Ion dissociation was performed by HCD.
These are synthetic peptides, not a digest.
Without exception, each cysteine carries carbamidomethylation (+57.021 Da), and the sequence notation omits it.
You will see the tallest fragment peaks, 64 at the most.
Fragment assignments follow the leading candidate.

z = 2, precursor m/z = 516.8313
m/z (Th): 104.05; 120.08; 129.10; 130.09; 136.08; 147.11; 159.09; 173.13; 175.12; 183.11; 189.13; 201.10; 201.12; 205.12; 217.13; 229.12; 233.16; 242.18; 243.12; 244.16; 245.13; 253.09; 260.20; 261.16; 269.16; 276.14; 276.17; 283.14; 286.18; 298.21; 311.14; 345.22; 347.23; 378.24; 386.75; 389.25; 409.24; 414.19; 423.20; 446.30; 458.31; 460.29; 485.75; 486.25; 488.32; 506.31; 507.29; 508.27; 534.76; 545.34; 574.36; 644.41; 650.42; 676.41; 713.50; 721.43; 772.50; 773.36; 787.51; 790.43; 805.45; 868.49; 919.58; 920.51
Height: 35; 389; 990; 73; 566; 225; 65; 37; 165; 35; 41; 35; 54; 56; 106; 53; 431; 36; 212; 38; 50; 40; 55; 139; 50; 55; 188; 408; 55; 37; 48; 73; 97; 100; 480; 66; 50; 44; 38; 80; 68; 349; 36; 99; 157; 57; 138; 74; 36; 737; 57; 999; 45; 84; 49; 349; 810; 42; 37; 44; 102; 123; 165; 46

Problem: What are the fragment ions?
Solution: 175.12 -> y(1) | 345.22 -> y(3) | 458.31 -> y(4) | 545.34 -> y(5) | 644.41 -> y(6) | 772.50 -> y(7) | 386.75 -> y(7)^2 | 919.58 -> y(8) | 460.29 -> y(8)^2 | 261.16 -> b(2) | 389.25 -> b(3) | 488.32 -> b(4) | 378.24 -> y(7)-17^2 | 233.16 -> a(2) | 173.13 -> int SL-28 | 183.11 -> int SL-18 | 201.12 -> int SL | 276.17 -> int FK | 120.08 -> imm F

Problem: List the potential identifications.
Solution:
1) IFKVSLGIR (99%)

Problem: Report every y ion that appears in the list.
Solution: y1, y3, y4, y5, y6, y7 and y8.

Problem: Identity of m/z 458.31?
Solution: The ion observed at m/z 458.31 is y(4). It represents the last 4 residues (LGIR), charge 1+.

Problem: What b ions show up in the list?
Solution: b2, b3 and b4.

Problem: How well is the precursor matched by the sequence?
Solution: The error is -1.1 ppm relative to the theoretical m/z of 516.8319.